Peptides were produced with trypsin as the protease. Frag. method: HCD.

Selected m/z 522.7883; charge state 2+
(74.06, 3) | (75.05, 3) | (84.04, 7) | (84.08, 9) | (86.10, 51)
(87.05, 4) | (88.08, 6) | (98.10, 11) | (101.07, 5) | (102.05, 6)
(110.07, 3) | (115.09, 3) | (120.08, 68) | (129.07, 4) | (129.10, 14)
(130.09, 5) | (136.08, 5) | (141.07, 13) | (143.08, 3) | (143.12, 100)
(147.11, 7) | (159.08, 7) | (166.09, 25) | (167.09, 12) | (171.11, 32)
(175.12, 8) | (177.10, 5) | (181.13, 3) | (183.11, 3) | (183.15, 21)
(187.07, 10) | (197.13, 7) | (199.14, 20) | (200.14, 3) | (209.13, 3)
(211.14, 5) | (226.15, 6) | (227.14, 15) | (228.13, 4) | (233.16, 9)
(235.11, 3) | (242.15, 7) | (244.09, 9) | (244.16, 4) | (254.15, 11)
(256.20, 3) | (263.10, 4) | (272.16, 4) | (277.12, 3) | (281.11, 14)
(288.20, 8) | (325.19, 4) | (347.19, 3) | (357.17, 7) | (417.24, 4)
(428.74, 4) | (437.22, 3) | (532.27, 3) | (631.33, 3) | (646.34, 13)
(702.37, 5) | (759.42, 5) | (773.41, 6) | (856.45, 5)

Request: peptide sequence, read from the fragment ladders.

The precursor m/z of 522.7883 at charge 2+ translates to a neutral mass of 1043.562 Da.

The y ladder begins at 19.018 (water plus a proton) and is read from the C-terminus:
y1 175.12: +156.10 = R
y2 288.20: +113.08 = L/I
y3 417.24: +129.04 = E
y4 532.27: +115.03 = D
y5 631.33: +99.06 = V
y6 702.37: +71.04 = A
y7 773.41: +71.04 = A
Last y -> MH+ (whole peptide): 271.16 = a gap that this step does not resolve

b ladder, read from the N-terminal end, beginning with a proton (1.007):
b1 171.11: +170.10 = L/I with the terminal +57.02
b2 272.16: +101.05 = T

The peptide matched here is (cam)-LTAAVDELR; its mass is calculated as 1043.561 Da. Caveat: nothing in these steps tells L from I.

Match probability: 90%
Fragment matches: 74.06 T immonium, 84.04 E-H2O immonium, 86.10 L/I immonium, 102.05 E immonium, 143.12 a1, 171.11 b1, 175.12 y1, 242.15 int AAV, 244.16 a2, 254.15 b2-H2O, 272.16 b2, 288.20 y2, 325.19 b3-H2O, 357.17 int AAVD, 417.24 y3, 532.27 y4, 631.33 y5, 702.37 y6, 773.41 y7, 856.45 y8-H2O